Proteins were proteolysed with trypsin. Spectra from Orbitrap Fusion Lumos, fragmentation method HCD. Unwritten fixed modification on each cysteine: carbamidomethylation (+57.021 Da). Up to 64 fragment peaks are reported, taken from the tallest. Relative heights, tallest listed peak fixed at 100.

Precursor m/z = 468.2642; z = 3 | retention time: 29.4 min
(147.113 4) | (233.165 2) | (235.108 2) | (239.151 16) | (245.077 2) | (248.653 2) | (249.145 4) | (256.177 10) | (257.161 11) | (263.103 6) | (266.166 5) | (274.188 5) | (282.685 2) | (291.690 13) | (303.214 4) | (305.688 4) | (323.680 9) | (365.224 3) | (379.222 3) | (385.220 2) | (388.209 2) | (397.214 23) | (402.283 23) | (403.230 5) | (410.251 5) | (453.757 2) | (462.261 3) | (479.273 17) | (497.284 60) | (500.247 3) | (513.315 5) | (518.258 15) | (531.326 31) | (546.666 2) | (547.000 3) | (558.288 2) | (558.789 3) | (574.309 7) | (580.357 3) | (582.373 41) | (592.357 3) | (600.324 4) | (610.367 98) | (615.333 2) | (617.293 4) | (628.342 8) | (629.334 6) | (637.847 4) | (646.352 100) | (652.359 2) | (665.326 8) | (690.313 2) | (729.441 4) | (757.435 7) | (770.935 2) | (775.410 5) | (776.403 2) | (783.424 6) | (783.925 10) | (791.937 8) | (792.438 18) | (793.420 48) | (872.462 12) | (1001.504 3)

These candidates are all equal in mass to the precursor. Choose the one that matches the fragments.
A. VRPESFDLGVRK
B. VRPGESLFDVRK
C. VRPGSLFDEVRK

VRPGSLFDEVRK, listed as C. b and y ion matches: 7 for A, 8 for B and 22 for C.

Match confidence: confident, 99%
Annotation: 147.113 = y1; 235.108 = internal FD-CO; 239.151 = b2-NH3; 245.077 = internal DE; 249.145 = b5^2; 256.177 = b2; 257.161 = y4-H2O^2; 263.103 = internal FD; 266.166 = y4^2; 303.214 = y2; 305.688 = b6^2; 323.680 = y5^2; 379.222 = b7^2; 385.220 = internal EVR; 388.209 = y6-H2O^2; 397.214 = y6^2; 402.283 = y3; 410.251 = b4; 453.757 = y7^2; 462.261 = p-H2O^3; 479.273 = b5-H2O; 497.284 = b5; 500.247 = internal DEVR; 513.315 = y4-H2O; 531.326 = y4; 574.309 = y10^2; 582.373 = a6; 592.357 = b6-H2O; 610.367 = b6; 617.293 = internal PGSLFD; 628.342 = y5-H2O; 646.352 = y5; 652.359 = y11^2; 729.441 = a7; 757.435 = b7; 775.410 = y6-H2O; 793.420 = y6; 872.462 = b8; 1001.504 = b9